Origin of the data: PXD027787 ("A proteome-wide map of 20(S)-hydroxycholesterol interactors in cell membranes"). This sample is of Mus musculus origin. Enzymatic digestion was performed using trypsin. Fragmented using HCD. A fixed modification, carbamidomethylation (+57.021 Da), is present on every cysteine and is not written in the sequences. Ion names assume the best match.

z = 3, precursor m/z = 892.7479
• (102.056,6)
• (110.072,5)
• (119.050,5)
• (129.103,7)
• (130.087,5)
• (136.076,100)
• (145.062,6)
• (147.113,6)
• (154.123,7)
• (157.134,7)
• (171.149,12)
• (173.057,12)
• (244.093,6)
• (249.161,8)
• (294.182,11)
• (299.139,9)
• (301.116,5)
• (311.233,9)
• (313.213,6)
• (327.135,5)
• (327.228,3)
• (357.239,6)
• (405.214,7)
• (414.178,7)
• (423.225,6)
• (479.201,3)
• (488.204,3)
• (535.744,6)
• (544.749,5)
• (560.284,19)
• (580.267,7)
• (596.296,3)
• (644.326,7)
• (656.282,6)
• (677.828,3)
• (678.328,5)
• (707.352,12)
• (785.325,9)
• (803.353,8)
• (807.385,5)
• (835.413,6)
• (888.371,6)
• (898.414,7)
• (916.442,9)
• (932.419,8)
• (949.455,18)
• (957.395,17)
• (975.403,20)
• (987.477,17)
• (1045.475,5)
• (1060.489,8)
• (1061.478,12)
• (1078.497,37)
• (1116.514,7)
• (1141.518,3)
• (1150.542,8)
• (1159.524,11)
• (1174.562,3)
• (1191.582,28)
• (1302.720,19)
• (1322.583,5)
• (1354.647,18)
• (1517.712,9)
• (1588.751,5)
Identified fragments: 147.113 y1, 294.182 y2, 423.225 y3, 560.284 y4, 707.352 y5, 835.413 y6, 949.455 y7, 1078.497 y8, 1191.582 y9, 596.296 y9++, 1354.647 y10, 677.828 y10++, 1517.712 y11, 1588.751 y12, 173.057 b1, 244.093 b2, 301.116 b3, 888.371 b8, 975.403 b9, 488.204 b9++, 544.749 b10++, 1159.524 b11, 580.267 b11++, 1322.583 b12, 129.103 y1-H2O, 130.087 y1-NH3, 405.214 y3-H2O, 1060.489 y8-H2O, 1061.478 y8-NH3, 1174.562 y9-NH3, 957.395 b9-H2O, 479.201 b9-H2O++, 535.744 b10-H2O++, 1141.518 b11-H2O, 145.062 a1, 299.139 internal-YY-CO, 327.135 internal-YY, 414.178 internal-FHE, 102.056 imm. E, 110.072 imm. H, 136.076 imm. Y
First choice: (+43.01)-EAGSQKDESLAYYIENQFHEFK
Probability correct: 90%
Mods: carbamylation on the N-terminus | Monoisotopic mass: 2675.2140 Da | Mass error: +2.9 ppm | Cleavages seen: 17 of 21 | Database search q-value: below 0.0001 | From protein: Transferrin receptor protein 1 (Tfrc, Q62351) | Residues: 158-179 | Precursor neutral mass: 2675.222 Da